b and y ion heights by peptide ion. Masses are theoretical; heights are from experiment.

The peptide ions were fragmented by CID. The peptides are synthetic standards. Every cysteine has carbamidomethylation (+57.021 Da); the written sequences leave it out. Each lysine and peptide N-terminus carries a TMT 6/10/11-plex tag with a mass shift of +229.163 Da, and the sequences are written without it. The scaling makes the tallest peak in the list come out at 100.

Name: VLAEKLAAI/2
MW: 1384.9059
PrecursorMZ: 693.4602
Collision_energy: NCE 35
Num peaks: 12
329.239 12 b1
442.323 8 b2
500.334 20 b5(2+)
513.360 5 b3
556.876 44 b6(2+)
592.394 100 b7(2+)
627.913 85 b8(2+)
642.402 8 b4
744.518 8 y5
873.561 6 y6
944.598 13 y7
1057.682 19 y8

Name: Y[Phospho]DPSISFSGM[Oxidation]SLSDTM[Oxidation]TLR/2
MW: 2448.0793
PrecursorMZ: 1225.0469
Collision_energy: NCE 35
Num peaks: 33
389.251 2 y3
473.200 8 b1
536.286 1 y4
588.227 100 b2
637.334 25 y5
739.337 4 y13(2+)
752.361 4 y6
772.312 4 b4
782.853 1 y14(2+)
839.393 11 y7
882.911 2 y16(2+)
885.396 11 b5
931.437 2 y17(2+)
952.477 4 y8
972.428 4 b6
988.951 4 y18(2+)
1039.509 7 y9
1119.496 8 b7
1186.544 12 y10
1206.528 57 b8
1243.566 4 y11
1263.550 2 b9
1330.598 9 y12
1410.585 4 b10
1477.666 3 y13
1564.698 13 y14
1610.701 2 b12
1677.782 3 y15
1697.733 2 b13
1812.760 24 b14
1861.867 45 y17
1913.808 1 b15
1976.894 3 y18

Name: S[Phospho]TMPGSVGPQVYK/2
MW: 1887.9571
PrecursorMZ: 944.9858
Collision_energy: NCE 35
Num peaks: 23
376.276 14 y1
397.169 6 b1
498.216 2 b2
539.339 19 y2
629.257 28 b3
630.861 9 y10(2+)
638.407 7 y3
766.466 3 y4
783.331 6 b5
863.519 27 y5
870.363 3 b6
920.540 63 y6
969.431 1 b7
1019.609 16 y7
1026.453 7 b8
1106.641 10 y8
1163.662 4 y9
1251.564 3 b10
1260.715 100 y10
1350.633 6 b11
1391.755 10 y11
1492.803 11 y12
1513.696 7 b12

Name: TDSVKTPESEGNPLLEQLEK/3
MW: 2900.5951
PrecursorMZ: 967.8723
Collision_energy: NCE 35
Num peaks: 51
331.218 5 b1
376.276 29 y1
438.255 2 y5(2+)
446.245 20 b2
494.797 6 y6(2+)
495.305 1 b5(2+)
505.318 23 y2
533.277 2 b3
545.829 9 b6(2+)
551.339 1 y7(2+)
599.866 7 y8(2+)
618.402 13 y3
632.345 8 b4
658.877 15 b8(2+)
685.398 2 y10(2+)
702.393 8 b9(2+)
746.461 22 y4
749.919 6 y11(2+)
766.914 17 b10(2+)
795.425 19 b11(2+)
852.446 100 b12(2+)
857.957 7 y13(2+)
875.504 31 y5
900.973 25 b13(2+)
906.483 6 y14(2+)
957.007 13 y15(2+)
988.588 22 y6
989.603 16 b5
1014.057 28 b15(2+)
1078.578 27 b16(2+)
1090.651 10 b6
1101.672 8 y7
1135.636 8 y16(2+)
1142.607 10 b17(2+)
1185.170 4 y17(2+)
1198.724 40 y8
1199.149 28 b18(2+)
1228.686 36 y18(2+)
1263.671 13 b19(2+)
1286.200 9 y19(2+)
1312.767 7 y9
1316.746 4 b8
1369.789 13 y10
1403.778 2 b9
1498.831 1 y11
1532.821 3 b10
1585.864 5 y12
1589.842 4 b11
1703.885 13 b12
1811.959 4 y14
1913.006 1 y15

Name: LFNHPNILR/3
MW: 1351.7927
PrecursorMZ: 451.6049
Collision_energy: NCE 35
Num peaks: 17
175.119 5 y1
288.203 5 y2
306.695 100 y5(2+)
343.254 2 b1
371.216 31 b4(2+)
375.224 5 y6(2+)
401.287 11 y3
419.742 1 b5(2+)
476.764 2 b6(2+)
490.323 3 b2
505.780 1 y8(2+)
515.330 20 y4
533.306 7 b7(2+)
589.848 7 b8(2+)
604.366 52 b3
612.383 82 y5
741.424 40 b4

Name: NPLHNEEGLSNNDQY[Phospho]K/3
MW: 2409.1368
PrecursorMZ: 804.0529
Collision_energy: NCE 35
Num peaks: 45
344.213 13 b1
346.208 5 b4(2+)
374.186 1 y3(2+)
376.276 46 y1
403.230 18 b5(2+)
431.699 4 y4(2+)
441.266 5 b2
467.751 26 b6(2+)
488.721 4 y5(2+)
532.272 47 b7(2+)
545.742 6 y6(2+)
554.350 29 b3
560.783 100 b8(2+)
589.258 23 y7(2+)
617.325 70 b9(2+)
619.305 35 y2
645.800 17 y8(2+)
660.841 28 b10(2+)
674.311 19 y9(2+)
691.409 35 b4
717.862 46 b11(2+)
738.832 20 y10(2+)
747.364 27 y3
774.884 68 b12(2+)
805.452 1 b5
832.397 63 b13(2+)
860.375 14 y12(2+)
862.391 38 y4
896.427 21 b14(2+)
928.904 18 y13(2+)
934.494 20 b6
976.434 38 y5
985.446 7 y14(2+)
1017.941 12 b15(2+)
1033.973 29 y15(2+)
1063.537 22 b7
1090.477 29 y6
1120.558 11 b8
1177.509 36 y7
1233.642 17 b9
1290.593 4 y8
1320.675 2 b10
1347.614 13 y9
1434.718 3 b11
1476.657 1 y10